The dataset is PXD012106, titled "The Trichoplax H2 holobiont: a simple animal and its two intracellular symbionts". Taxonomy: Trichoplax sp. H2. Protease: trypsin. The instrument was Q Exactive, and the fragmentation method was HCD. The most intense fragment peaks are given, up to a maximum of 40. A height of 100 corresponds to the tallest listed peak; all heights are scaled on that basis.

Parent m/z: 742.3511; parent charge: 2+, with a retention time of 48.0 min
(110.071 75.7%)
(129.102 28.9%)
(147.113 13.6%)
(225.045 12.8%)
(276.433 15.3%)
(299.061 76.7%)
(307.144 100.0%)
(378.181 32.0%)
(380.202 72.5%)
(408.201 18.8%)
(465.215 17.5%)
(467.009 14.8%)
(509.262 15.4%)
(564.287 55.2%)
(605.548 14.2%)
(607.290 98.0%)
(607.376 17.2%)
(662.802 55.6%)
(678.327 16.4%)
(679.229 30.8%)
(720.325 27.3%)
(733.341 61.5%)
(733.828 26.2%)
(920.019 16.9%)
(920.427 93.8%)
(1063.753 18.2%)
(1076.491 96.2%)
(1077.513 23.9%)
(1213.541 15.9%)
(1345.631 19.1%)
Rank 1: AAQHGVGAVN[Deamidated]EAAC[Carbamidomethyl]K
Assignment confidence: highly likely
Mods: deamidation on N10 and carbamidomethylation on C14
Mass error: -0.6 ppm
Cleavages seen: 7 of 14
Protein: Hcy-binding domain-containing protein (TRIADDRAFT_63716, B3RR62)
Stretches of unproven order: A1-Q3, G7-A12
Explained peaks:
147.113 y1 +K
307.144 y2 +C[Carbamidomethyl]
378.181 y3 +A
920.427 y9
1076.491 y11 +GV
1213.541 y12 +H
607.290 y12++
408.201 b4
465.215 b5 +G
564.287 b6 +V
129.102 y1-H2O
662.802 y13-NH3++
380.202 a4
733.341 parent-H2O++
733.828 parent-NH3++
110.071 H immonium